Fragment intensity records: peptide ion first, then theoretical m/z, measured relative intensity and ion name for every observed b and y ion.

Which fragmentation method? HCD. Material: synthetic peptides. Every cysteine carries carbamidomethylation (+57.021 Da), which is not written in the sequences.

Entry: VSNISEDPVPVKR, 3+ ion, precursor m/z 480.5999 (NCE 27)
- 175.119 (6) y1,
- 187.108 (24) b2,
- 250.171 (22) y4^2+,
- 299.705 (1) y5^2+,
- 301.151 (19) b3,
- 303.214 (3) y2,
- 348.232 (38) y6^2+,
- 402.282 (3) y3,
- 405.745 (14) y7^2+,
- 414.235 (6) b4,
- 470.267 (8) y8^2+,
- 499.335 (100) y4,
- 501.267 (2) b5,
- 513.783 (90) y9^2+,
- 570.325 (29) y10^2+,
- 598.404 (4) y5,
- 627.346 (49) y11^2+,
- 630.309 (1) b6,
- 633.340 (1) b12^2+,
- 670.862 (87) y12^2+,
- 695.456 (58) y6,
- 745.336 (17) b7,
- 810.483 (18) y7,
- 842.389 (4) b8,
- 939.526 (10) y8,
- 941.457 (1) b9,
- 1026.558 (26) y9,
- 1139.642 (2) y10

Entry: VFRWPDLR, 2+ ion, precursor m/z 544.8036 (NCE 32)
- 175.119 (8) y1,
- 247.144 (2) b2,
- 288.203 (100) y2,
- 401.206 (1) b6^2+,
- 403.245 (7) b3,
- 421.735 (1) y6^2+,
- 457.748 (1) b7^2+,
- 495.269 (1) y7^2+,
- 500.283 (3) y4,
- 589.325 (2) b4,
- 686.362 (5) y5,
- 801.404 (76) b6,
- 914.488 (2) b7

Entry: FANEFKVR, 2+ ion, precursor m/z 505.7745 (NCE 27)
- 175.119 (21) y1,
- 219.113 (55) b2,
- 274.187 (17) y2,
- 333.156 (18) b3,
- 339.700 (2) y5^2+,
- 396.722 (97) y6^2+,
- 402.282 (22) y3,
- 432.240 (90) y7^2+,
- 462.198 (13) b4,
- 549.351 (60) y4,
- 609.267 (4) b5,
- 678.393 (35) y5,
- 737.362 (1) b6,
- 792.436 (100) y6,
- 836.430 (5) b7,
- 863.473 (22) y7

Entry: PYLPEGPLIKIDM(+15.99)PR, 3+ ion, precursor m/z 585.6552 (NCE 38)
- 175.119 (6) y1,
- 261.123 (100) b2,
- 272.172 (9) y2,
- 374.207 (10) b3,
- 388.210 (5) y6^2+,
- 419.207 (18) y3,
- 444.752 (3) y7^2+,
- 471.260 (2) b4,
- 501.294 (1) y8^2+,
- 534.234 (15) y4,
- 549.821 (9) y9^2+,
- 578.331 (24) y10^2+,
- 611.366 (4) b11^2+,
- 642.853 (11) y11^2+,
- 647.318 (27) y5,
- 657.324 (12) b6,
- 691.379 (34) y12^2+,
- 747.921 (7) y13^2+,
- 754.377 (1) b7,
- 775.413 (41) y6,
- 867.461 (2) b8,
- 888.497 (18) y7,
- 1001.581 (4) y8,
- 1098.634 (6) y9,
- 1155.655 (8) y10,
- 1284.698 (5) y11,
- 1381.751 (2) y12

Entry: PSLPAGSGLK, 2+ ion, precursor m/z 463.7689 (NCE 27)
- 147.113 (11) y1,
- 185.092 (30) b2,
- 260.197 (2) y2,
- 298.176 (18) b3,
- 317.218 (2) y3,
- 371.727 (6) y8^2+,
- 461.272 (3) y5,
- 532.309 (3) y6,
- 629.362 (100) y7,
- 742.446 (21) y8,
- 829.478 (28) y9

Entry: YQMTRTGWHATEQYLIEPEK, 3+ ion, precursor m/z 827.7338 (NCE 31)
- 147.113 (18) y1,
- 276.155 (9) y2,
- 292.129 (22) b2,
- 373.208 (100) y3,
- 502.251 (22) y4,
- 581.267 (47) b9^2+,
- 615.335 (12) y5,
- 616.785 (34) b10^2+,
- 667.309 (16) b11^2+,
- 680.318 (3) b5,
- 728.419 (12) y6,
- 729.367 (7) y12^2+,
- 731.830 (20) b12^2+,
- 795.860 (45) b13^2+,
- 822.407 (28) y13^2+,
- 838.388 (8) b7,
- 877.391 (51) b14^2+,
- 891.482 (19) y7,
- 901.441 (2) y15^2+,
- 933.933 (37) b15^2+,
- 990.475 (19) b16^2+,
- 1019.541 (13) y8,
- 1024.467 (36) b8,
- 1030.016 (3) y17^2+,
- 1054.997 (21) b17^2+,
- 1095.536 (15) y18^2+,
- 1148.583 (10) y9,
- 1159.565 (3) y19^2+,
- 1161.526 (10) b9,
- 1232.563 (9) b10,
- 1249.631 (22) y10,
- 1320.668 (15) y11

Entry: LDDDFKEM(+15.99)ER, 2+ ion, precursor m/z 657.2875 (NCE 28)
- 175.119 (16) y1,
- 229.118 (20) b2,
- 304.162 (7) y2,
- 344.145 (12) b3,
- 354.671 (3) y5^2+,
- 428.205 (30) y6^2+,
- 451.197 (10) y3,
- 459.172 (30) b4,
- 485.719 (26) y7^2+,
- 543.232 (100) y8^2+,
- 580.240 (39) y4,
- 600.745 (66) y9^2+,
- 606.241 (8) b5,
- 708.334 (35) y5,
- 855.403 (28) y6,
- 863.378 (7) b7,
- 970.430 (8) y7,
- 1085.457 (15) y8,
- 1139.456 (3) b9,
- 1200.484 (5) y9

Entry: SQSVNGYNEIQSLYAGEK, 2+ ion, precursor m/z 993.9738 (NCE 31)
- 147.113 (27) y1,
- 216.098 (100) b2,
- 276.155 (10) y2,
- 303.130 (55) b3,
- 333.177 (41) y3,
- 404.214 (62) y4,
- 567.277 (85) y5,
- 573.263 (13) b6,
- 680.361 (27) y6,
- 767.393 (72) y7,
- 895.452 (74) y8,
- 1008.536 (45) y9,
- 1137.579 (32) y10,
- 1251.622 (58) y11,
- 1471.706 (50) y13,
- 1585.749 (50) y14

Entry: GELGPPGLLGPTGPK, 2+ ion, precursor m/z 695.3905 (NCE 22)
- 147.113 (1) y1,
- 187.071 (5) b2,
- 244.166 (1) y2,
- 300.155 (6) b3,
- 301.187 (1) y3,
- 357.177 (11) b4,
- 454.230 (4) b5,
- 468.779 (1) y10^2+,
- 499.287 (3) y5,
- 517.306 (100) y11^2+,
- 545.816 (43) y12^2+,
- 551.282 (2) b6,
- 556.309 (12) y6,
- 602.358 (39) y13^2+,
- 608.304 (1) b7,
- 666.880 (1) y14^2+,
- 669.393 (9) y7,
- 721.388 (4) b8,
- 782.477 (2) y8,
- 834.472 (5) b9,
- 839.499 (4) y9,
- 891.493 (1) b10,
- 936.551 (13) y10,
- 1033.604 (20) y11,
- 1089.594 (1) b12,
- 1090.625 (13) y12,
- 1146.615 (1) b13,
- 1203.710 (1) y13

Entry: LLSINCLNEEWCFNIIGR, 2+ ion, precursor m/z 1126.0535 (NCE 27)
- 175.119 (8) y1,
- 227.175 (10) b2,
- 232.140 (87) y2,
- 314.207 (17) b3,
- 345.224 (57) y3,
- 458.309 (17) y4,
- 572.352 (11) y5,
- 719.420 (34) y6,
- 879.451 (51) y7,
- 1012.969 (12) y16^2+,
- 1065.530 (73) y8,
- 1194.572 (65) y9,
- 1323.615 (60) y10,
- 1437.658 (100) y11,
- 1550.742 (38) y12,
- 1710.773 (14) y13,
- 1824.816 (46) y14

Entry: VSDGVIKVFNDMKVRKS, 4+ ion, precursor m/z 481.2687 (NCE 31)
- 106.050 (2) y1,
- 187.108 (5) b2,
- 234.145 (1) y2,
- 309.208 (3) y5^2+,
- 359.156 (9) b4,
- 374.729 (28) y6^2+,
- 390.246 (3) y3,
- 432.242 (1) y7^2+,
- 451.255 (1) y11^3+,
- 458.225 (1) b5,
- 488.950 (2) y12^3+,
- 489.314 (10) y4,
- 521.973 (2) y13^3+,
- 540.980 (21) y14^3+,
- 562.798 (8) y9^2+,
- 571.309 (1) b6,
- 579.322 (24) y15^3+,
- 608.333 (100) y16^3+,
- 612.332 (16) y10^2+,
- 617.409 (9) y5,
- 676.379 (20) y11^2+,
- 699.404 (2) b7,
- 732.921 (22) y12^2+,
- 748.450 (3) y6,
- 782.456 (2) y13^2+,
- 810.966 (8) y14^2+,
- 863.477 (2) y7,
- 868.480 (2) y15^2+,
- 977.520 (1) y8,
- 1124.588 (2) y9,
- 1223.656 (1) y10

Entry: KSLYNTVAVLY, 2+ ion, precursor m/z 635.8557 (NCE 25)
- 182.081 (26) y1,
- 295.165 (40) y2,
- 329.218 (1) b3,
- 354.190 (1) b6^2+,
- 394.234 (1) y3,
- 403.724 (5) b7^2+,
- 439.243 (19) b8^2+,
- 465.271 (1) y4,
- 488.777 (12) b9^2+,
- 492.282 (2) b4,
- 545.319 (3) b10^2+,
- 564.339 (1) y5,
- 606.325 (1) b5,
- 707.372 (2) b6,
- 779.430 (1) y7,
- 806.441 (9) b7,
- 877.478 (41) b8,
- 976.546 (100) b9,
- 1089.630 (25) b10

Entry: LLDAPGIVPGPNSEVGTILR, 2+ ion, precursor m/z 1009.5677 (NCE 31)
- 175.119 (2) y1,
- 227.175 (5) b2,
- 288.203 (1) y2,
- 342.202 (16) b3,
- 401.287 (1) y3,
- 413.239 (5) b4,
- 502.335 (1) y4,
- 510.292 (1) b5,
- 543.301 (2) y10^2+,
- 559.356 (3) y5,
- 567.314 (5) b6,
- 571.812 (1) y11^2+,
- 620.338 (15) y12^2+,
- 658.425 (3) y6,
- 669.872 (4) y13^2+,
- 680.398 (5) b7,
- 779.466 (5) b8,
- 787.467 (1) y7,
- 803.452 (5) y16^2+,
- 838.970 (1) y17^2+,
- 874.499 (1) y8,
- 876.519 (1) b9,
- 988.542 (1) y9,
- 1085.595 (3) y10,
- 1142.616 (5) y11,
- 1144.636 (1) b12,
- 1239.669 (100) y12,
- 1338.738 (17) y13,
- 1451.822 (2) y14,
- 1508.843 (2) y15,
- 1605.896 (9) y16,
- 1676.933 (1) y17,
- 1791.960 (1) y18